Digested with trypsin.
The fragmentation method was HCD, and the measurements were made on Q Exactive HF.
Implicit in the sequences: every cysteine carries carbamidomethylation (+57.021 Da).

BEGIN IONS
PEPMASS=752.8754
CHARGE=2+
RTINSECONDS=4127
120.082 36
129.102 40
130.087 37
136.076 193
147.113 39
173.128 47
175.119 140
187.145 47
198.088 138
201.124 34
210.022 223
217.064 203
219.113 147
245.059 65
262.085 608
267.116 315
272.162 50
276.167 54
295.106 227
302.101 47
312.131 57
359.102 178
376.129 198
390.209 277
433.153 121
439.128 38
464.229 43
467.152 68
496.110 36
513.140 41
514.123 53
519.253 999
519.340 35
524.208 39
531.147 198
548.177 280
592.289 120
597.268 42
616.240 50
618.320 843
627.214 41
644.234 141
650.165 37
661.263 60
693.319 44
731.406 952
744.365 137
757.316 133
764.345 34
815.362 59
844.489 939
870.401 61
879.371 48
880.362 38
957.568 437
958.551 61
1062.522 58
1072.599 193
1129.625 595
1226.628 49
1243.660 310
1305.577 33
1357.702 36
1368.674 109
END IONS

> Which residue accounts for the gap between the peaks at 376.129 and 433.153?
With a residue mass of 57.021, glycine (G) matches the gap of 57.024.

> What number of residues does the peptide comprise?
The peptide has 13 residues.

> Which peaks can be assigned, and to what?
175.119 y1
276.167 y2
390.209 y3
519.253 y4
618.320 y5
731.406 y6
844.489 y7
957.568 y8
1072.599 y9
1129.625 y10
1243.660 y11
1357.702 y12
262.085 b2
376.129 b3
433.153 b4
548.177 b5
661.263 b6
1226.628 y11-17
198.088 b2-64
245.059 b2-17
312.131 b3-64
359.102 b3-17
531.147 b5-17
597.268 b6-64
644.234 b6-17
757.316 b7-17
870.401 b8-17
744.365 p-17^2

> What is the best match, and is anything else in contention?
M(+15.99)NNGDILLVENTR
Conf.: confident

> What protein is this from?
Phosphoglycerate kinase (pgk, A0A3Q8C902, Liquorilactobacillus hordei), residues 107 to 119.

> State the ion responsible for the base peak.
That's y4 at m/z 519.253, in other words the last 4 residues (ENTR), charge 1+.